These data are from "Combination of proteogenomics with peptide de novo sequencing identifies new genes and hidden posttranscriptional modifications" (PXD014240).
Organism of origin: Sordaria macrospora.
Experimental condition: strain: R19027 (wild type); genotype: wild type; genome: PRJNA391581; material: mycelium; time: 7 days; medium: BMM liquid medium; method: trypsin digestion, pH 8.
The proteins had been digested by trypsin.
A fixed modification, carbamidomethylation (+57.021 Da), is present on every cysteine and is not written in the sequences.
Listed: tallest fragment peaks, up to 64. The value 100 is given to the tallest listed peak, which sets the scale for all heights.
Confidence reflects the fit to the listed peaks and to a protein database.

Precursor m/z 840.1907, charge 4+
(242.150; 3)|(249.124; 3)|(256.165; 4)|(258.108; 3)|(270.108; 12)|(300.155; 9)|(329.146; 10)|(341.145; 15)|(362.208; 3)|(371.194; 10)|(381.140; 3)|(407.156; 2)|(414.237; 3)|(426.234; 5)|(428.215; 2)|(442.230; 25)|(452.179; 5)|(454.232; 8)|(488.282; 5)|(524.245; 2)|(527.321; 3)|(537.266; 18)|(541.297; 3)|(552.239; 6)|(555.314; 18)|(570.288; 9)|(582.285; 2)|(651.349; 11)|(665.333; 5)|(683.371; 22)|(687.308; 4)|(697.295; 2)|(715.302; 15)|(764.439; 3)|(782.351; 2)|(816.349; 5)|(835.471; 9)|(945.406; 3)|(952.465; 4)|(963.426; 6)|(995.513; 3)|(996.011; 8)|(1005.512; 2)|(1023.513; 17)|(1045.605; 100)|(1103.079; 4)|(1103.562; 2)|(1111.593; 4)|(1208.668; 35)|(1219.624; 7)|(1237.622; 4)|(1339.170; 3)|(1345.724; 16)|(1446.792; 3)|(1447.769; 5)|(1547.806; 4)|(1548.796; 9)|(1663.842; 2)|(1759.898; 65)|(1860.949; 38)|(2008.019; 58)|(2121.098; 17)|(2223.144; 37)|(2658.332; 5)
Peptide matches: {"AAIDALQPGDAITIFTPDTTHYPIALYAIER": "99%"}
Modifications: none; Formula: C154H237N37O47; Bond coverage: 21 of 30; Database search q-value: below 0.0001; From protein: Gfo/Idh/MocA-like oxidoreductase N-terminal domain-containing protein (SMACR_06595, A0A8S8ZXE7); Order not fixed by the main ion series: A1-I3, P8-D10, P17-D18, P23-I24, A28-R31
Peak annotations:
ion	m/z
int LQ	242.150
int FT	249.124
b3	256.165
int PGD	270.108
int AID	300.155
int PGDA	341.145
int TIF	362.208
b4	371.194
a5	414.237
int DALQ	428.215
b5	442.230
int PGDAI	454.232
y4	488.282
a6	527.321
int PDTTH	552.239
b6	555.314
y5	651.349
b7	683.371
int PDTTHY	715.302
y6	764.439
y7	835.471
b10	952.465
y17-18(2+)	995.513
y17-17(2+)	996.011
b11-18	1005.512
b11	1023.513
y9	1045.605
y19-17(2+)	1103.079
y19(2+)	1111.593
y10	1208.668
b13-18	1219.624
y11	1345.724
y12	1446.792
y13	1547.806
y15	1759.898
y16	1860.949
y17	2008.019
y18	2121.098
y24-17	2658.332